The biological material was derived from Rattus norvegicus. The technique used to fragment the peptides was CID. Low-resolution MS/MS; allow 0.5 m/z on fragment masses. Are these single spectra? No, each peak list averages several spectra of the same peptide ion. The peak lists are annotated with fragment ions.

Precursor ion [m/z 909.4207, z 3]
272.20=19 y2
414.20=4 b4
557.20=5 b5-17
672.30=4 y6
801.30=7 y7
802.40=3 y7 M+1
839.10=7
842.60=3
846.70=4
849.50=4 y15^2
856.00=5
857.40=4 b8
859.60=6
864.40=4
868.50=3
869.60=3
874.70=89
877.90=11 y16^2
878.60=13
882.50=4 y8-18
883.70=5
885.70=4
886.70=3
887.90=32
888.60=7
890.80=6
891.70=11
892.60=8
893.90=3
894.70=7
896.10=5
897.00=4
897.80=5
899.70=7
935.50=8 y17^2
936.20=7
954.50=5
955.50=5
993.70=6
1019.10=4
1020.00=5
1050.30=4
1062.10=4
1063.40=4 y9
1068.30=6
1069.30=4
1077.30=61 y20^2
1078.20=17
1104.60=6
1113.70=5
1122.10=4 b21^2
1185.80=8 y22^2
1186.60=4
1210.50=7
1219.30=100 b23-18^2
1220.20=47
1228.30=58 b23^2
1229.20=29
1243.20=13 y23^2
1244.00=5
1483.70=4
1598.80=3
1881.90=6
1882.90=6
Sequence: QLDGC[Carbamidomethyl]PADDGGPRPVQYVESTPDPR
Reliability: confident
Mods: carbamidomethylation on C5
Chemical formula: C114H176N34O42S
Calculated monoisotopic mass: 2725.2402 Da
Share of listed intensity explained: 43%
Residues the ladder does not order: Q1-L2, P6-D8, G11-Q16, Y17-V18, S20-T21, P22-D23, P24-R25